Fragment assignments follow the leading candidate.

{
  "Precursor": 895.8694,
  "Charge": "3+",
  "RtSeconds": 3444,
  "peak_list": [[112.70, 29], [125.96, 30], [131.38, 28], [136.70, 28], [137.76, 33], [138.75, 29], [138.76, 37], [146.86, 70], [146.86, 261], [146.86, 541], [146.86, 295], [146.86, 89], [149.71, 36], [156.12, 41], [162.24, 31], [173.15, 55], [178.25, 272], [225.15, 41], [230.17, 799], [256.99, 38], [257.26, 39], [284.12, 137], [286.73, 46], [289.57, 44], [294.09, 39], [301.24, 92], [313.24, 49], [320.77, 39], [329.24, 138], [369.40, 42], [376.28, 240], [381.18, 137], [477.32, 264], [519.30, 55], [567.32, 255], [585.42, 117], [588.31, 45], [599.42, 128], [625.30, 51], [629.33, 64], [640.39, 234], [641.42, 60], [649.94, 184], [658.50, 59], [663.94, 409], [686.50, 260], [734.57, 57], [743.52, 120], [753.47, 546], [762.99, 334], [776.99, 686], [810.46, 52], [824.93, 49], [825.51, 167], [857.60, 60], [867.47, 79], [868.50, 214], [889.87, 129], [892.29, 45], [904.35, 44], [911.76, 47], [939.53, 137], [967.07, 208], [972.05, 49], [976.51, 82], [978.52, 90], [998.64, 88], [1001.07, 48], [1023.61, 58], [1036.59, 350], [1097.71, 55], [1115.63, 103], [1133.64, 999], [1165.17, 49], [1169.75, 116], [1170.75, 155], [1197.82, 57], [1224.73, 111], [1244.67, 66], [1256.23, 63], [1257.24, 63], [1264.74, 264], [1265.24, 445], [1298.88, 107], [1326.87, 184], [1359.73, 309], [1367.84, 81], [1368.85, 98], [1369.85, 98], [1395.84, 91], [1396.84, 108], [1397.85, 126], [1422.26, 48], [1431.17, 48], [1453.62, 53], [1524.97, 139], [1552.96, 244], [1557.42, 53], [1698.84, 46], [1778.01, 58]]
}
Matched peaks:
- tag ion, 230.17
- internal-PAD, 284.12
- a1, 301.24
- b1, 329.24
- y1, 376.28
- internal-PPAD, 381.18
- y2, 477.32
- y8 2+, 567.32
- b5 2+, 599.42
- y3, 640.39
- a2, 658.50
- b6 2+, 663.94
- b2, 686.50
- b3, 743.52
- y4, 753.47
- b8 2+, 776.99
- internal-PK[+229.1629]EPE, 810.46
- b9 2+, 825.51
- y5, 868.50
- p-H2O 3+, 889.87
- y6, 939.53
- b12 2+, 967.07
- y13 2+, 972.05
- b13 2+, 1023.61
- y7, 1036.59
- y8-H2O, 1115.63
- y8, 1133.64
- b5, 1197.82
- y9-H2O, 1244.67
- a6, 1298.88
- b6, 1326.87
- y10, 1359.73
- a8, 1524.97
- b8, 1552.96
Call: [+229.1629]-VK[+229.1629]GPK[+229.1629]EPEPPADLYTK[+229.1629] (confidence 99%)
Modifications: a TMT 6/10/11-plex tag on the N-terminus, a TMT 6/10/11-plex tag on K2, a TMT 6/10/11-plex tag on K5 and a TMT 6/10/11-plex tag on K16
Calculated mass: 2684.5924 Da
Explained intensity: 57%
Bonds covered: 13 of 15
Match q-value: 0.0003
Observed mass: 2684.586 Da
Residues the ladder does not order: P4-K5, P7-E8

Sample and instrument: Species listed for the study: Homo sapiens and Bos taurus. The study maps C-terminal cyclic imide post-translational modifications in proteins and tests whether the E3 ligase adaptor cereblon recognises them as degrons. Proteomes of tissues (red blood cells, bovine lens) and human cell lines were profiled by TMT-labelled quantitative proteomics to see how cereblon regulates these modifications globally. Conditions of this sample: material: eye lens; extract: tryptic peptides, high-pH reversed-phase fraction; fraction: 4. For digestion, trypsin was used. Note that the data were acquired on Orbitrap Fusion Lumos with HCD fragmentation.